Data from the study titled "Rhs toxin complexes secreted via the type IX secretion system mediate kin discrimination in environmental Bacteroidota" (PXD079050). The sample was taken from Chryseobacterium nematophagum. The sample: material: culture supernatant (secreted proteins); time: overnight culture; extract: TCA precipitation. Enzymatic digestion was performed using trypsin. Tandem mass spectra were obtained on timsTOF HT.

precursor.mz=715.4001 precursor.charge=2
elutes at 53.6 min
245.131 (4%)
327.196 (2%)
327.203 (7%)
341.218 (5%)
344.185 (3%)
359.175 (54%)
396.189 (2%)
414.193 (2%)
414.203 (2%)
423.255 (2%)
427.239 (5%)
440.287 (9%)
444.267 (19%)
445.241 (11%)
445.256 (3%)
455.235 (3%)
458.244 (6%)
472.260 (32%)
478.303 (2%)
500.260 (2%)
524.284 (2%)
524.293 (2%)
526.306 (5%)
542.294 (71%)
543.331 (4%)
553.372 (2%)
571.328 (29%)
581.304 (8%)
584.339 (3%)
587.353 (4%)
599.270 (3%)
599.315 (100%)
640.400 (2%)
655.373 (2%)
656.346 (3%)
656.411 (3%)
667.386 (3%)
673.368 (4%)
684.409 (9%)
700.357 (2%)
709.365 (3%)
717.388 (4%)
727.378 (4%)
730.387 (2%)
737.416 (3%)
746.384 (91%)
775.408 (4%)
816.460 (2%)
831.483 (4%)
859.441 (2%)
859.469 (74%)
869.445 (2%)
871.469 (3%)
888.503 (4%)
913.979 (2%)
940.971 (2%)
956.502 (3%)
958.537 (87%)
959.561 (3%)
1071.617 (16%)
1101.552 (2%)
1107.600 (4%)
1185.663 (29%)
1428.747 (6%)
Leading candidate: MINIVLFGPPGSGK - high, 99%
PTMs: none; Molecular formula: C66H108N16O17S; Calculated mass: 1428.7799 Da; Error: +4.0 ppm; Matched intensity: 85%; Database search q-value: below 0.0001; Organism: Chryseobacterium nematophagum; Order not fixed by the main ion series: M1-I2, P10-K14
Ions assigned:
245.131	b2
327.203	internal NIV
341.218	internal INI
359.175	b3
396.189	internal PPGSG
440.287	internal INIV
444.267	a4
445.241	y5
455.235	b4-NH3
472.260	b4
524.284	y6-H2O
542.294	y6
543.331	a5
571.328	b5
581.304	y7-H2O
599.315	y7
667.386	b6-NH3
684.409	b6
746.384	y8
831.483	b7
859.469	y9
871.469	b8-NH3
888.503	b8
958.537	y10
1071.617	y11
1185.663	y12